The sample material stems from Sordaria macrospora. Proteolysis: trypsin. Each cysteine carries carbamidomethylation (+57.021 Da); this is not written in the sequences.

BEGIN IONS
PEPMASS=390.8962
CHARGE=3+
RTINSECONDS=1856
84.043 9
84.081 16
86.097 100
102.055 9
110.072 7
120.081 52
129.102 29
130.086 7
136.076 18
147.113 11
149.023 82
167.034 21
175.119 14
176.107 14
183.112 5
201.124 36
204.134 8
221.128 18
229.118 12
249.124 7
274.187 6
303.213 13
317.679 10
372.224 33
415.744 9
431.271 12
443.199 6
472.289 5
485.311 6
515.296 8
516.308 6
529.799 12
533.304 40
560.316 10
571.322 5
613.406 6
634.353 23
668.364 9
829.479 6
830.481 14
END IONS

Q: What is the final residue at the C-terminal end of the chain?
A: Lysine [K].

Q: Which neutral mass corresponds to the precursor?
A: 1169.667 Da, where the mass equals 3 times (m/z − 1.00728).

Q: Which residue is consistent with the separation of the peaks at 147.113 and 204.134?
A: Gap of 57.021 observed, consistent with residue mass 57.021 for glycine (G).

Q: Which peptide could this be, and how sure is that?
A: IDLSEKLPAGK
Chance of being right: 99%
Not ruled out: -

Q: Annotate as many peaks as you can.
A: 84.04 [imm. E-H2O] | 84.08 [imm. K-NH3] | 86.10 [imm. L/I] | 102.06 [imm. E] | 129.10 [y1-H2O] | 130.09 [y1-NH3] | 147.11 [y1] | 201.12 [a2] | 204.13 [y2] | 229.12 [b2] | 372.22 [y4] | 485.31 [y5] | 613.41 [y6] | 668.36 [b6-H2O] | 829.48 [y8]